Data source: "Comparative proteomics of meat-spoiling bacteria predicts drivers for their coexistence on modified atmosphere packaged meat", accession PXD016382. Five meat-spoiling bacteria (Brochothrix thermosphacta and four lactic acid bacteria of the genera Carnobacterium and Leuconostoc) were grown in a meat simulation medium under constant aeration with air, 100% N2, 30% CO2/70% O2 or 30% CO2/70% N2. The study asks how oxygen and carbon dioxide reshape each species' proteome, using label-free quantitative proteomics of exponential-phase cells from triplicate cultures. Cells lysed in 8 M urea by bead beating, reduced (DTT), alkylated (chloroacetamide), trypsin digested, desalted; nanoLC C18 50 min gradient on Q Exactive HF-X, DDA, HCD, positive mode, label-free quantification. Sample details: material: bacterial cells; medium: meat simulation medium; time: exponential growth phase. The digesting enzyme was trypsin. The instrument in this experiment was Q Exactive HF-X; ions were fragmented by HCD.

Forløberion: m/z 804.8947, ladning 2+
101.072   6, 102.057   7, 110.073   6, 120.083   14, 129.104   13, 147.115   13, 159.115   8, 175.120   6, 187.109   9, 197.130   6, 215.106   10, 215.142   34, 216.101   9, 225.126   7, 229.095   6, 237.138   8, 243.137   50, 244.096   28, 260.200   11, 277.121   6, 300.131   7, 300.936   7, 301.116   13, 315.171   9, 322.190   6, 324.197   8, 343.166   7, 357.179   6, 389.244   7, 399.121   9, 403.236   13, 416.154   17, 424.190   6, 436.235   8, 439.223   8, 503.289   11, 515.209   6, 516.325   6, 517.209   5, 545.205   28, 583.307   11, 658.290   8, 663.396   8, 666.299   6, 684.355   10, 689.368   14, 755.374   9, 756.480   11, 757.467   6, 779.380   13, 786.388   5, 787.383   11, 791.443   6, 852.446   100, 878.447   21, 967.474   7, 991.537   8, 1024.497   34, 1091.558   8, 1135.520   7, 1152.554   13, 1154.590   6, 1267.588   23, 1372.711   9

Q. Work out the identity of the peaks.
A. Imm-Q at 101.072; a1 at 102.057; Imm-F at 120.083; y1 at 175.120; internal VD-CO at 187.109; internal VD at 215.106; a2 at 215.142; internal DQ-CO at 216.101; b2-H2O at 225.126; b2 at 243.137; internal DQ at 244.096; internal DQG at 301.116; y2 at 322.190; b3-H2O at 324.197; internal VDQ at 343.166; y3 at 436.235; b4-H2O at 439.223; y4 at 583.307; y5 at 684.355; y7 at 852.446; y8 at 967.474; y9 at 1024.497; y10-NH3 at 1135.520; y10 at 1152.554; y11 at 1267.588

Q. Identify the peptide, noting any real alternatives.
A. {"ELVDQGDPATFNFR": "very high, 99%"}

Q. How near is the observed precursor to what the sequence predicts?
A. By calculation the m/z is 804.8863, which means an error of +10.5 ppm.

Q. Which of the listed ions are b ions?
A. b2.

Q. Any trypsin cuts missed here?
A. Missed cleavages: none.